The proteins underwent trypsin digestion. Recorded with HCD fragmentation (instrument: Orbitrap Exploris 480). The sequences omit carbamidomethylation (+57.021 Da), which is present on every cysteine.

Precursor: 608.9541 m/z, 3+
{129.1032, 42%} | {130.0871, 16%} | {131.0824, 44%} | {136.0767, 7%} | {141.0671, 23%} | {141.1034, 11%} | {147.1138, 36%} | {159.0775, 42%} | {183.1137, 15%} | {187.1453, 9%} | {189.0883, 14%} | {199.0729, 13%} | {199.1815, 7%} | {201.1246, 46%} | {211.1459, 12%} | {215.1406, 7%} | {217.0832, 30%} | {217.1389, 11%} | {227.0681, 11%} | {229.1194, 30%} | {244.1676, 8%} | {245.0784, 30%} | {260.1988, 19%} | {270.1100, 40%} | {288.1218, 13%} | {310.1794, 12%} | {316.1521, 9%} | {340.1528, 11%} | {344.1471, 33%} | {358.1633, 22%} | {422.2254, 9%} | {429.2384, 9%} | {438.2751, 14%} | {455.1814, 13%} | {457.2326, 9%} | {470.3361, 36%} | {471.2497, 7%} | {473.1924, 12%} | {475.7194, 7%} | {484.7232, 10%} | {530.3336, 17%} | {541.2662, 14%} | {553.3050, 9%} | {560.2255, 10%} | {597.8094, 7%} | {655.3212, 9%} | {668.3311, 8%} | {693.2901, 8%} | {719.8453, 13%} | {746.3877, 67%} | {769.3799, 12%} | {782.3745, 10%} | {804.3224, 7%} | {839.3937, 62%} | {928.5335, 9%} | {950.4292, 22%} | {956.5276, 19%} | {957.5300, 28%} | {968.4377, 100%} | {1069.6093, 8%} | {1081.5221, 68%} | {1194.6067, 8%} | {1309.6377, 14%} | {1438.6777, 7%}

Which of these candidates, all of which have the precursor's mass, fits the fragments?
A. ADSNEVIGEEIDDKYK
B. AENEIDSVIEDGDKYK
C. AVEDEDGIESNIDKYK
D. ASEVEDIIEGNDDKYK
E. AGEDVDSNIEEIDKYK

Option D. Number of matched b and y ions: 5 for A, 4 for B, 4 for C, 20 for D and 4 for E.

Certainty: 99%
What each peak is: {"147.11": "y1", "310.18": "y2", "438.28": "y3", "553.31": "y4", "668.33": "y5", "782.37": "y6", "839.39": "y7", "968.44": "y8", "484.72": "y8++", "1081.52": "y9", "541.27": "y9++", "1194.61": "y10", "597.81": "y10++", "1309.64": "y11", "655.32": "y11++", "1438.68": "y12", "719.85": "y12++", "769.38": "y13++", "159.08": "b2", "288.12": "b3", "129.10": "y1-H2O", "130.09": "y1-NH3", "950.43": "y8-H2O", "475.72": "y8-H2O++", "141.07": "b2-H2O", "270.11": "b3-H2O", "131.08": "a2", "189.09": "int(SE-CO)", "199.07": "int(SE-H2O)", "201.12": "int(EV-CO)", "217.08": "int(SE)", "227.07": "int(ED-H2O)", "229.12": "int(EV)", "245.08": "int(ED)", "316.15": "int(SEV)", "340.15": "int(EVE-H2O)", "344.15": "int(VED)", "358.16": "int(EVE)", "457.23": "int(VEDI)", "471.25": "int(EDII)", "473.19": "int(EVED)", "136.08": "Imm-Y"}